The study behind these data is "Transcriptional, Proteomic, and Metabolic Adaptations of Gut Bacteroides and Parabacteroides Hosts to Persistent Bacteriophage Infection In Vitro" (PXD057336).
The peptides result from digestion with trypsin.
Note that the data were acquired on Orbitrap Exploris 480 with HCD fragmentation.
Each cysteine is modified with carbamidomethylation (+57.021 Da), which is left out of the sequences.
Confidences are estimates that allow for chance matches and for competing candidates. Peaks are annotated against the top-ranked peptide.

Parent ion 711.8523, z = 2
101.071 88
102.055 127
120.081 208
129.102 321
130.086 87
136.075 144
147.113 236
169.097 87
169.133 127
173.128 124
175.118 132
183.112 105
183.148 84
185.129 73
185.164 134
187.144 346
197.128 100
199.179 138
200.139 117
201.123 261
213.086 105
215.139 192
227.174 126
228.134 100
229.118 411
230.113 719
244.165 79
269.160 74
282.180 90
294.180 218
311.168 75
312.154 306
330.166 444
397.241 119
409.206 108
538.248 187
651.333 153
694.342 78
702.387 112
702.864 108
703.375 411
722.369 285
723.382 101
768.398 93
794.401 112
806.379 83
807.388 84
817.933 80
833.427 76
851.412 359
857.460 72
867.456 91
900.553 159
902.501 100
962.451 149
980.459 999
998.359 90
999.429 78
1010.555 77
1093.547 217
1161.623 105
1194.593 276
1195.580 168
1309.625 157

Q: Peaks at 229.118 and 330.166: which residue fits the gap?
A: The match is threonine (T): gap 101.048, residue mass 101.048.

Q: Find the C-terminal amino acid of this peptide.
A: K (lysine).

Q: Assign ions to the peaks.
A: 147.113 is y(1) +K, 294.180 is y(2) +F, 409.206 is y(3) +D, 538.248 is y(4) +E, 651.333 is y(5) +I, 722.369 is y(6) +A, 851.412 is y(7) +E, 980.459 is y(8) +E, 1093.547 is y(9) +I, 1194.593 is y(10) +T, 1309.625 is y(11) +D, 229.118 is b(2) +LD, 330.166 is b(3) +T, 129.102 is y(1)-H2O, 130.086 is y(1)-NH3, 962.451 is y(8)-H2O, 312.154 is b(3)-H2O, 867.456 is b(8)-H2O, 201.123 is a(2), 185.129 is internal AI, 187.144 is internal TI-CO, 197.128 is internal TI-H2O, 215.139 is internal TI, 102.055 is imm. E, 120.081 is imm. F

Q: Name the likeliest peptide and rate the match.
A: LDTIEEAIEDFK
Posterior probability: 99%

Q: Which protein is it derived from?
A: Riboflavin biosynthesis protein RibBA (ribBA, A0A6N2X9U1, Bacteroides intestinalis), residues 6 to 17.

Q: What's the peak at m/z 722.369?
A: The peak at m/z 722.369 comes from y(6), that is, the last 6 residues (AIEDFK), charge 1+.

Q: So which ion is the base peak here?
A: The annotation at m/z 980.459 is y(8), which stands for the last 8 residues (EEAIEDFK), charge 1+.